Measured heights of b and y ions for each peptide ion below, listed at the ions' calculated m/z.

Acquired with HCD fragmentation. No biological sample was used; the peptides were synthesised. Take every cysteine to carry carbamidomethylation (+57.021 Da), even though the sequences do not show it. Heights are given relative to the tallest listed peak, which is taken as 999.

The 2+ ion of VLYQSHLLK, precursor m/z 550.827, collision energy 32
147.113	130	y1
213.160	350	b2
260.197	80	y2
363.219	20	y6(2+)
373.281	60	y3
376.223	20	b3
444.751	250	y7(2+)
501.293	160	y8(2+)
510.340	80	y4
597.372	310	y5
725.430	290	y6
728.373	30	b6
841.457	60	b7
888.494	999	y7
954.541	30	b8
1001.578	170	y8

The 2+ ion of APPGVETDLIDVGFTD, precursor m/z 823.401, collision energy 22
134.045	30	y1
169.097	80	b2
235.092	999	y2
382.161	120	y3
422.240	110	b5
439.182	230	y4
538.251	190	y5
551.282	90	b6
653.278	310	y6
766.362	80	y7
767.357	110	b8
880.441	190	b9
993.525	599	b10
1108.552	440	b11
1207.620	689	b12
1264.642	470	b13
1411.710	320	b14

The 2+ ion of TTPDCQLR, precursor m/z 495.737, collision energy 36
175.119	70	y1
203.103	190	b2
288.203	50	y2
394.690	549	y6(2+)
416.262	70	y3
576.292	709	y4
691.319	829	y5
788.372	999	y6

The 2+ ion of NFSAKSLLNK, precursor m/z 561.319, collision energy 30
147.113	272	y1
261.156	749	y2
262.119	477	b2
349.151	91	b3
374.240	91	y3
430.764	250	y8(2+)
504.298	318	y9(2+)
574.356	250	y5
702.451	182	y6
748.399	68	b7
773.488	250	y7
860.520	999	y8
975.526	91	b9

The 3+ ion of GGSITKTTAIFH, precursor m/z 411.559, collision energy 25
115.050	170	b2
156.077	529	y1
202.082	110	b3
208.618	40	y3(2+)
244.137	40	y4(2+)
294.661	40	y5(2+)
303.145	370	y2
315.166	20	b4
345.184	10	y6(2+)
409.224	160	b9(2+)
416.229	310	y3
459.756	999	y8(2+)
487.266	400	y4
516.298	420	y9(2+)
544.309	20	b6
559.814	480	y10(2+)
588.314	290	y5
645.357	60	b7
689.362	420	y6
746.404	30	b8
817.457	90	y7
918.504	50	y8

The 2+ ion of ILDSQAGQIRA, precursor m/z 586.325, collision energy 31
227.175	270	b2
246.156	70	y2
342.202	130	b3
359.240	60	y3
415.728	20	y8(2+)
429.234	30	b4
487.299	30	y4
529.783	20	y10(2+)
544.320	380	y5
557.293	20	b5
615.357	470	y6
628.330	20	b6
743.416	170	y7
813.410	30	b8
830.448	360	y8
945.475	999	y9
1058.559	170	y10

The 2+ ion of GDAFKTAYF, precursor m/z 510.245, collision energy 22
166.086	999	y1
173.056	150	b2
244.093	170	b3
329.150	220	y2
391.161	50	b4
424.221	150	y7(2+)
427.706	30	b8(2+)
501.234	100	y4
620.304	30	b6
629.329	320	y5
691.341	340	b7
776.398	370	y6
847.435	280	y7
854.404	879	b8

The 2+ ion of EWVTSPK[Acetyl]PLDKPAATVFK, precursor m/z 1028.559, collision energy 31
147.113	40	y1
294.181	140	y2
316.129	450	b2
415.198	160	b3
593.845	40	y11(2+)
678.898	70	y12(2+)
727.424	500	y13(2+)
733.424	240	y7
770.940	190	y14(2+)
821.464	130	y15(2+)
861.519	160	y8
870.998	60	y16(2+)
976.546	80	y9
1186.683	999	y11
1356.789	60	y12
1453.841	619	y13
1540.873	140	y14
1641.921	120	y15

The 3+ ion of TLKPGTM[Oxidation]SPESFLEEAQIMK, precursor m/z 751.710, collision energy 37
147.113	529	y1
215.139	599	b2
278.153	769	y2
343.234	140	b3
360.191	140	y6(2+)
373.199	90	b7(2+)
391.237	579	y3
416.715	30	b8(2+)
440.287	30	b4
497.308	20	b5
519.296	290	y4
573.279	160	b11(2+)
590.333	569	y5
598.356	100	b6
711.353	60	y12(2+)
719.376	579	y6
745.391	110	b7
828.386	30	y14(2+)
832.423	250	b8
848.418	999	y7
955.947	30	y17(2+)
961.502	599	y8
1058.519	60	b10
1108.571	150	y9
1145.551	90	b11
1195.603	210	y10
1292.619	60	b12
1324.645	40	y11
1421.698	80	y12
1508.730	30	y13

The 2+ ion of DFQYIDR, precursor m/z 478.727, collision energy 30
175.119	360	y1
263.103	200	b2
290.146	210	y2
391.161	100	b3
403.230	350	y3
554.225	20	b4
566.293	999	y4
694.352	719	y5

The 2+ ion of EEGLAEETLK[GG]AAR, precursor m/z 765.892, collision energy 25
175.119	180	y1
246.156	100	y2
259.092	80	b2
316.114	250	b3
317.193	290	y3
429.198	140	b4
500.235	120	b5
551.796	100	y9(2+)
559.331	300	y4
608.338	40	y10(2+)
629.278	60	b6
636.849	300	y11(2+)
672.415	170	y5
773.463	380	y6
902.505	599	y7
1031.548	689	y8
1102.585	999	y9
1214.590	100	b10
1215.669	70	y10
1272.691	160	y11

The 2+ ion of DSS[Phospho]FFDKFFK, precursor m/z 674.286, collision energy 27
147.113	460	y1
203.066	130	b2
294.181	260	y2
370.065	100	b3
416.224	80	y6(2+)
441.250	250	y3
489.758	370	y7(2+)
569.345	350	y4
573.257	160	y8(2+)
684.372	310	y5
779.228	50	b6
831.440	519	y6
907.323	60	b7
978.508	999	y7
1054.392	60	b8
1145.507	40	y8
1201.460	80	b9

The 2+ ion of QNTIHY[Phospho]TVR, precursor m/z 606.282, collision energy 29
175.119	210	y1
243.109	110	b2
274.187	40	y2
344.156	80	b3
375.235	110	y3
378.165	430	y5(2+)
434.707	140	y6(2+)
485.231	130	y7(2+)
542.253	120	y8(2+)
618.265	490	y4
755.324	999	y5
868.408	270	y6
969.455	300	y7
1037.445	20	b8
1083.498	40	y8

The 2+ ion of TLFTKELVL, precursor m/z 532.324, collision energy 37
132.102	659	y1
215.139	999	b2
231.170	200	y2
362.207	140	b3
463.255	110	b4
473.297	50	y4
591.350	360	b5
601.392	80	y5
720.393	450	b6
833.477	250	b7
849.508	110	y7
932.545	30	b8